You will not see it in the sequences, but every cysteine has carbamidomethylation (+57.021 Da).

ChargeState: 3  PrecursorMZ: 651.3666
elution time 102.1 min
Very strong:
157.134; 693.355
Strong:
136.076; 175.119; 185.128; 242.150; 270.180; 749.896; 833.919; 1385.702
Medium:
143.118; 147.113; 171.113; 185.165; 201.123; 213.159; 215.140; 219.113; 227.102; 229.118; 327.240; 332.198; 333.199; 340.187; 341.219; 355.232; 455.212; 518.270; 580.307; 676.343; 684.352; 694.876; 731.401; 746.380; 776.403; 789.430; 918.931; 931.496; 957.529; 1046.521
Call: AIGLVIPELN[Deamidated]GKLDGSAQR (near certain, 99%)
Error: +2.1 ppm | Backbone bonds with an ion: 11 of 18 | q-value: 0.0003 | Precursor neutral mass: 1951.078 Da | Order not fixed by the main ion series: A1-I2, P7-E8, G11-K12, L13-D14, G15-Q18
Assigned peaks:
693.355 y13^2
157.134 a2
270.180 internal-GLV
242.150 b3
1385.702 y13
749.896 y14^2
185.128 b2
175.119 y1
931.496 y9
1046.521 y10
227.102 internal-PE
185.165 internal-LV-28
143.118 internal-IG-28
171.113 internal-IG
201.123 internal-LN[Deamidated]-28
580.307 y11^2
518.270 y5
229.118 internal-LN[Deamidated]
213.159 internal-LV
684.352 y13-18^2
455.212 internal-PELN[Deamidated]
327.240 a4
355.232 b4
340.187 internal-IPE
746.380 y7

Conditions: The protease here was trypsin.